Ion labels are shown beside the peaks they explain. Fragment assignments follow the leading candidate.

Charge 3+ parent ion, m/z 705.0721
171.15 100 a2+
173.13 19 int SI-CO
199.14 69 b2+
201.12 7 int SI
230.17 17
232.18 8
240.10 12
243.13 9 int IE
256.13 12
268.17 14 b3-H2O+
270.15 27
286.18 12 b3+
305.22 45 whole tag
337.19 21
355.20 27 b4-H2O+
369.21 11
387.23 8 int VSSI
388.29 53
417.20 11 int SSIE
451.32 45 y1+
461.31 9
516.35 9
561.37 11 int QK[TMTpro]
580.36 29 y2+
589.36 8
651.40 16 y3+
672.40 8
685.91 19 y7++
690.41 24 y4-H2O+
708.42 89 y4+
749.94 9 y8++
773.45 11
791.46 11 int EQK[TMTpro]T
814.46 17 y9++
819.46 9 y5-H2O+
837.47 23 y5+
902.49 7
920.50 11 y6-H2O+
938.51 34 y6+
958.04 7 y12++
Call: VVSSIEQK[TMTpro]TEGAEK[TMTpro], 99%
Monoisotopic mass: 2112.1923 Da
Cleavages seen: 11 of 13
Residues whose order the peaks leave open: S4-I5

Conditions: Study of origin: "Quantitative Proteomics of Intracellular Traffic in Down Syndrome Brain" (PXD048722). Origin (species): Mus musculus. Experimental condition: strain: Ts65Dn x B6C3F1 offspring; material: cerebral cortex synaptic fraction; extract: Triton-insoluble synaptic fraction. Peptides were generated by digestion with trypsin. Spectra from Orbitrap Fusion.